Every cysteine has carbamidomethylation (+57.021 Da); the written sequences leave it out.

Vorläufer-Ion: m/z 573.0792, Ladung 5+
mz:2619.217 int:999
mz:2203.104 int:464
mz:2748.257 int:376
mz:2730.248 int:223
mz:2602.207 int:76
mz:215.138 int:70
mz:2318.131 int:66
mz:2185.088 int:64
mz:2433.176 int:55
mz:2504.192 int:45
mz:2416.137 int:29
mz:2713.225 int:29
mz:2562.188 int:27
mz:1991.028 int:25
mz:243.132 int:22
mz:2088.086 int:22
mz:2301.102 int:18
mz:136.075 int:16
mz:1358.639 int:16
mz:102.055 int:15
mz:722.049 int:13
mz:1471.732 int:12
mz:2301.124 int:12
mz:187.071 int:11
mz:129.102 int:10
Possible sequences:
1. LEGEDDPDRSMKLSFRTRAYGFRD	high
Chemical formula: C122H189N37O41S | Calculated monoisotopic mass: 2860.3562 Da | Intensity explained: 95% | Cleavages seen: 7 of 23 | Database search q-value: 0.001 | Protein match: Chromogranin-A (Chga, P26339) | Taxon: Mus musculus | Observed mass: 2860.360 Da
Ion assignments: {"Imm-E": 102.06, "Imm-Y": 136.08, "internal EG": 187.07, "a2": 215.14, "b2": 243.13, "y11-17": 1358.64, "y12-17": 1471.73, "y16": 1991.03, "y18-18": 2185.09, "y18": 2203.10, "y19-17": 2301.10, "y19": 2318.13, "y20-17": 2416.14, "y20": 2433.18, "y21": 2562.19, "y22-17": 2602.21, "y22": 2619.22, "y23-18": 2730.25, "y23": 2748.26}

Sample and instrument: Organisms in this study: Homo sapiens and Mus musculus. Data were acquired on peptides that had not been treated with a protease. Which instrument? Q Exactive.